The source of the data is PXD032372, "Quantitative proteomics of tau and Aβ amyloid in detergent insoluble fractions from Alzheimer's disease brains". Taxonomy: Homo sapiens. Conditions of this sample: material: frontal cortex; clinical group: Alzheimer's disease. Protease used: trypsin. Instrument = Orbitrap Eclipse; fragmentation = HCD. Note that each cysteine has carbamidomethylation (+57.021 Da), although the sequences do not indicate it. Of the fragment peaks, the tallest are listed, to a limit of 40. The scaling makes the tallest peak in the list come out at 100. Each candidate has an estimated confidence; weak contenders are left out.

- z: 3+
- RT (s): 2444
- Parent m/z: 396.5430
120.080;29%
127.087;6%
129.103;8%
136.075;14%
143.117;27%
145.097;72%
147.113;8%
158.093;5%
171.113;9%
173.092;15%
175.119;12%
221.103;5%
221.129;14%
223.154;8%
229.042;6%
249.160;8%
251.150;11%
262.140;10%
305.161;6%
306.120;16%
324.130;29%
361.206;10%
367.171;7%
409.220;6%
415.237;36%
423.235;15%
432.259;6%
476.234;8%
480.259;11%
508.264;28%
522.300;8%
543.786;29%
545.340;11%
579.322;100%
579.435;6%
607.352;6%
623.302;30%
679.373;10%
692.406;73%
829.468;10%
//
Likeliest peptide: TAGEHLGVTFR
Probability correct: 0.99
Modifications: none
Theoretical neutral mass: 1186.6095 Da
Matched intensity: 74%
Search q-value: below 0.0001
Protein's organism: Homo sapiens
Stretches of unproven order: G3-E4, T9-F10
Peak identities: 120.080 (Imm-F), 143.117 (internal LG-CO), 145.097 (a2), 158.093 (y1-NH3), 171.113 (internal LG), 173.092 (b2), 175.119 (y1), 223.154 (internal HL-CO), 251.150 (internal HL), 305.161 (y2-NH3), 306.120 (internal GEH-H2O), 324.130 (internal GEH), 415.237 (y7^2+), 423.235 (y3), 508.264 (y9^2+), 522.300 (y4), 543.786 (y10^2+), 579.322 (y5), 692.406 (y6), 829.468 (y7)